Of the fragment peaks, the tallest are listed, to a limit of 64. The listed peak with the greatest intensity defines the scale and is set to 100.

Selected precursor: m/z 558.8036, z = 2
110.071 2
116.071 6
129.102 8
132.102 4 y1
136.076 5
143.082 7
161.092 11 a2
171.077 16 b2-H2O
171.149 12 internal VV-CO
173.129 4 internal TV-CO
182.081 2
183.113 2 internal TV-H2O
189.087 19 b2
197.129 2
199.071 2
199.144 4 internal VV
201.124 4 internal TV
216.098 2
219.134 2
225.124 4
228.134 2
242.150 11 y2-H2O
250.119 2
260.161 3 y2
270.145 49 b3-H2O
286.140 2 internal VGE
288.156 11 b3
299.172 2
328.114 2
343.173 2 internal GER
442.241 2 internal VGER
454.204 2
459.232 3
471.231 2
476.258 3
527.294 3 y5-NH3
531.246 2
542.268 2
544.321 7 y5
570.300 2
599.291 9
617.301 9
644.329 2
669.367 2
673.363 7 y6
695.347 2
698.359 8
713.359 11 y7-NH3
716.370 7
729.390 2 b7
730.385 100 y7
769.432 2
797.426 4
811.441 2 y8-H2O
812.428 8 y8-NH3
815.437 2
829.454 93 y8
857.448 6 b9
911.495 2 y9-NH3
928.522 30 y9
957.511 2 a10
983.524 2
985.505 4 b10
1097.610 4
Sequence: STVVGERGAQL (99%)
Chemical formula: C46H81N15O17
Mass error: -0.8 ppm
Intensity explained: 79%
Bonds covered: 8 of 10
Protein match: Mitochondrial potassium channel ATP-binding subunit (haf-6, Q9BL17)
Organism: Caenorhabditis elegans
Neutral mass: 1115.593 Da

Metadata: The biological material was derived from Caenorhabditis elegans. Experimental condition: strain: syp-4::ha(ie29); gfp::cosa-1(meIs8); genotype: HA-tagged SYP-4, GFP-tagged COSA-1; material: meiotic nuclei from germline; time: young adult (48 hours after L1); medium: peptone-enriched nematode growth medium with E. coli OP50; treatment: bait: anti-HA antibody (SYP-4::HA); extract: anti-HA immunoprecipitation, in-gel digestion. enzyme=chymotrypsin.